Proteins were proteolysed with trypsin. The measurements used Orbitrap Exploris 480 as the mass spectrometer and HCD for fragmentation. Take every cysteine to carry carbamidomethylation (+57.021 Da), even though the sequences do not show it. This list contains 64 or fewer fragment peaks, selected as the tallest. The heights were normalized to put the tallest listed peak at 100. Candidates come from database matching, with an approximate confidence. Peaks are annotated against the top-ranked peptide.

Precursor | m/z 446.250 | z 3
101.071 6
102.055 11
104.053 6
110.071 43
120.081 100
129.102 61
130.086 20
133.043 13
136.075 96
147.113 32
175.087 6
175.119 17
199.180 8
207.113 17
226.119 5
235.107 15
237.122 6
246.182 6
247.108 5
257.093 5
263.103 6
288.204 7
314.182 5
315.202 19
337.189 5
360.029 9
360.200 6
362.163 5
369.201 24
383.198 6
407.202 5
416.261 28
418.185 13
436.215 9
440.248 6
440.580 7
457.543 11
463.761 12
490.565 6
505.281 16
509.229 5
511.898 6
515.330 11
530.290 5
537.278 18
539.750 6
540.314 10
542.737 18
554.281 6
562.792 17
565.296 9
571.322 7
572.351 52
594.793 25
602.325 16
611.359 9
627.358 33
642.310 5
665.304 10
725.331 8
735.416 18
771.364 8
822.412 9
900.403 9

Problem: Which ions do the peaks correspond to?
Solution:
y1 +R 175.12
y2 +L 288.20
y3 +Q 416.26
y4 +V 515.33
y5 +G 572.35
y6 +Y 735.42
b5 602.33
b6^2 +Y 383.20
b7 +G 822.41
precursor-H2O^3 440.25
Imm-Q 101.07
Imm-E 102.06
Imm-Y 136.08
precursor-H2O^3 isotope 440.58

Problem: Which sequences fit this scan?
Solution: RKTSEYGVQLR
Conf.: 0.99
Lower-ranked matches: none
Further peaks fit a co-eluting peptide: KPGSIGACSYPAK/3 at m/z 445.90, with y1 147.11, y3 315.20, b6 540.31, y5 565.30, y6 725.33